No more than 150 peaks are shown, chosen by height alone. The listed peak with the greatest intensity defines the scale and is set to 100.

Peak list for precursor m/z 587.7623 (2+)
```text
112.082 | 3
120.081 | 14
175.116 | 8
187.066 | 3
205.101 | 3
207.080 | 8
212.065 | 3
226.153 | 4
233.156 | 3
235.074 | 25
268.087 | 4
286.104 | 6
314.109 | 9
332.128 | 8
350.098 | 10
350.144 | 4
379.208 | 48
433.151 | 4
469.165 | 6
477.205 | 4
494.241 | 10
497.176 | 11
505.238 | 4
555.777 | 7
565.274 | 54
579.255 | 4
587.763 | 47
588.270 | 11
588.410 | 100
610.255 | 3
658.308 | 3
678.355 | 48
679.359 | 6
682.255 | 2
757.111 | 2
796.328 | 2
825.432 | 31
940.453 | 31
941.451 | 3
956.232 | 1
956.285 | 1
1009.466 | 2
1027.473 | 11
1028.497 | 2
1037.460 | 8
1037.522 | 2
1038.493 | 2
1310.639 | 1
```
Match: M[Oxidation]SDFLADGFR
Confidence in the match: 0.99
Mods: oxidation on M1
Formula: C51H75N13O17S
Mass error: -2.1 ppm
Backbone bonds with an ion: 8 of 9
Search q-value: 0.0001
Neutral mass: 1173.510 Da
Explained peaks: 120.081 = immonium F, 175.116 = y1, 207.080 = a2, 235.074 = b2, 286.104 = b3-64, 350.098 = b3, 379.208 = y3, 477.205 = y4-17, 494.241 = y4, 497.176 = b4, 505.238 = y9-18^2, 565.274 = y5, 579.255 = prec-17^2, 587.763 = prec^2, 588.270 = prec^2 iso1, 610.255 = b5, 678.355 = y6, 679.359 = y6 iso1, 796.328 = b7, 825.432 = y7, 940.453 = y8, 941.451 = y8 iso1, 1009.466 = y9-18, 1027.473 = y9

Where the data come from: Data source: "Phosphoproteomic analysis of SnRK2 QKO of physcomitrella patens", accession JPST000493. Enzymatic digestion was performed using trypsin. The instrument used was TripleTOF 5600.